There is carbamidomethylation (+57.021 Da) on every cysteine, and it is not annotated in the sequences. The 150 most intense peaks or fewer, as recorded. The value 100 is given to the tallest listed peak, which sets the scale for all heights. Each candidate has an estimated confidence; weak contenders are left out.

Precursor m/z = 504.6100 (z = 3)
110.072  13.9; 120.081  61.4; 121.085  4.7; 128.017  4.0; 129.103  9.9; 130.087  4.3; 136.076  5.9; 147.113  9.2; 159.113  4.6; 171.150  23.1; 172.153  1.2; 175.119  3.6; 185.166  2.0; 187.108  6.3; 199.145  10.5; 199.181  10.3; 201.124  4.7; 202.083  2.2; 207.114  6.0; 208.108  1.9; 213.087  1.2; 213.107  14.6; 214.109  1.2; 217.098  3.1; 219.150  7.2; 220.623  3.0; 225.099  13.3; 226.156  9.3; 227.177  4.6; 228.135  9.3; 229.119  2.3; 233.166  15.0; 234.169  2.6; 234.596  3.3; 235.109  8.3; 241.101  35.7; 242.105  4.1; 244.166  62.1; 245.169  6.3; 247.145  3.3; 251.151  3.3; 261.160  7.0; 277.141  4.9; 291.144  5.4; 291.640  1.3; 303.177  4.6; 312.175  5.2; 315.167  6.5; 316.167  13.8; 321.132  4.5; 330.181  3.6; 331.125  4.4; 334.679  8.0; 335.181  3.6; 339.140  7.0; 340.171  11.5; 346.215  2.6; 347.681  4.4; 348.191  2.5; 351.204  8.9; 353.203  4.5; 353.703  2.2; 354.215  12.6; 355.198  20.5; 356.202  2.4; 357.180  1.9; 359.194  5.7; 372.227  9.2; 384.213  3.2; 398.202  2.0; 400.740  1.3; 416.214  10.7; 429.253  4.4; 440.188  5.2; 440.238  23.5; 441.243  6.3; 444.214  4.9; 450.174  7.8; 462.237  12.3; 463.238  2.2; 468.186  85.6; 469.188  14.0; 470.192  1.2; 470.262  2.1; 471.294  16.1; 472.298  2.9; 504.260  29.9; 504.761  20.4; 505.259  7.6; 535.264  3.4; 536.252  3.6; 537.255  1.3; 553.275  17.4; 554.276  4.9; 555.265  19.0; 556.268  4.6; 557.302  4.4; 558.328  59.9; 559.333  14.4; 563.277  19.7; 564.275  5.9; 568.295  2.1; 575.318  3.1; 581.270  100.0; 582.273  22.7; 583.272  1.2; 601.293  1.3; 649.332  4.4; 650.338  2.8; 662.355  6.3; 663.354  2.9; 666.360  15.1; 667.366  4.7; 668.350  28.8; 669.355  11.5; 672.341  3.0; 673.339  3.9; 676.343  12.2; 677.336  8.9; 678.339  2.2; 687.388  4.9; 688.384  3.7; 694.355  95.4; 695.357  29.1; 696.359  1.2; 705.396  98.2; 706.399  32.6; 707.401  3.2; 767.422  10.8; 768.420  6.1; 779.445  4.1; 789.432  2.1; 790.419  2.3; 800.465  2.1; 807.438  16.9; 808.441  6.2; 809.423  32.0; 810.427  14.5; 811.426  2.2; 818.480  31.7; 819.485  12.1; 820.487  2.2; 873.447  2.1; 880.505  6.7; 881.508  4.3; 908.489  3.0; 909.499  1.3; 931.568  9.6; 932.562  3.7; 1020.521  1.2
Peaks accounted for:
y1 +K 147.113
y2 +P 244.166
y3 +Q 372.227
y4 +V 471.294
y5 +S 558.328
y6 +F 705.396
y6++ 353.203
y7 +I 818.480
y8 +L 931.568
b2 +HS 225.099
b3 +N 339.140
b4 +E 468.186
b4++ 234.596
b5 +I 581.270
b6 +L 694.355
b6++ 347.681
b7 +I 807.438
y1-H2O 129.103
y1-NH3 130.087
y2-H2O 226.156
y3-H2O 354.215
y3-NH3 355.198
y6-H2O 687.388
y7-H2O 800.465
y7-H2O++ 400.740
b3-H2O 321.132
b4-H2O 450.174
b6-H2O 676.343
b7-H2O 789.432
b7-NH3 790.419
a4 440.188
a5 553.275
a6 666.360
a7 779.445
internal SV-CO 159.113
internal SV 187.108
internal IL-CO 199.181
internal SN 202.083
internal FS-CO 207.114
internal FS-H2O 217.098
internal IL 227.177
internal VQ 228.135
internal IF-CO 233.166
internal FS 235.109
internal IF 261.160
internal SVQ 315.167
internal IFS-H2O 330.181
internal SNE 331.125
internal IFS 348.191
internal NEI 357.180
internal FSVQ 462.237
internal NEIL 470.262
imm(H) 110.072
imm(F) 120.081
imm(F) iso1 121.085
internal IF-CO iso1 234.169
y2 iso1 245.169
y6++ iso1 353.703
y3-NH3 iso1 356.202
internal FSVQ iso1 463.238
b4 iso1 469.188
b4 iso2 470.192
y4 iso1 472.298
a5 iso1 554.276
y5 iso1 559.333
b5 iso1 582.273
b5 iso2 583.272
a6 iso1 667.366
b6 iso1 695.357
b6 iso2 696.359
y6 iso1 706.399
y6 iso2 707.401
b7 iso1 808.441
y7 iso1 819.485
y7 iso2 820.487
Rank 1: HSNEILIFSVQPK
How sure: probable
PTMs: none
Source protein: Kelch domain-containing protein 2 (KLHDC2, Q9Y2U9)
Position in protein: 350-362
Organism: Homo sapiens
Neutral mass: 1510.808 Da
Residues the ladder does not order: H1-S2

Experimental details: This sample is of Homo sapiens origin. The fragments were produced by HCD.